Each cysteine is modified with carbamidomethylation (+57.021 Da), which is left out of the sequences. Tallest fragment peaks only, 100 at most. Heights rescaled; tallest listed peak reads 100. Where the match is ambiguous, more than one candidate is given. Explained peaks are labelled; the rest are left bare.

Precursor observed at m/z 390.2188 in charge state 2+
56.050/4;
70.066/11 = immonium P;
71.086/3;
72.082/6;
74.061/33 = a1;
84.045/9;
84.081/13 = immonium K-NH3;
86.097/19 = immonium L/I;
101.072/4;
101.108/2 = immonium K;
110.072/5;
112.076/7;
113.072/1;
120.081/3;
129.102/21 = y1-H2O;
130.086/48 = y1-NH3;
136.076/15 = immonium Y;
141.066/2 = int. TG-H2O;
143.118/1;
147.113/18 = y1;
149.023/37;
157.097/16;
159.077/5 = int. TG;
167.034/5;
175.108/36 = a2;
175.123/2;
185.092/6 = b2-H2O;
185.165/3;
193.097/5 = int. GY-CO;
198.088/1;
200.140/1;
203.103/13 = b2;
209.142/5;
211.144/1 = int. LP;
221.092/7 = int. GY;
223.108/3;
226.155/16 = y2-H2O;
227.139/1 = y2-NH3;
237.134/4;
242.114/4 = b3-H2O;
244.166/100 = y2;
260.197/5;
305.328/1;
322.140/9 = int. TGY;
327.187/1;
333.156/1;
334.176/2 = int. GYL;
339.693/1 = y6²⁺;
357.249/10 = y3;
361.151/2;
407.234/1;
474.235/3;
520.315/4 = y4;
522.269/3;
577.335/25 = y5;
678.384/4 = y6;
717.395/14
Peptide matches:
1. TTGYLPK: 99%
Modified residues: none
Formula: C36H58N8O11
Bonds covered: 6 of 6
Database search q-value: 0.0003
Order not fixed by the main ion series: none

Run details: Species sampled: Verticillium dahliae JR2. Sample details: strain: JR2; material: mycelium; medium: potato dextrose medium; time: 72 h growth; extract: GFP-Trap affinity pull-down. Proteins were proteolysed with trypsin. Analysis was carried out on Q Exactive HF. These are deconvoluted peaks, so an ion of higher charge, the precursor included, can appear at its 1+ m/z.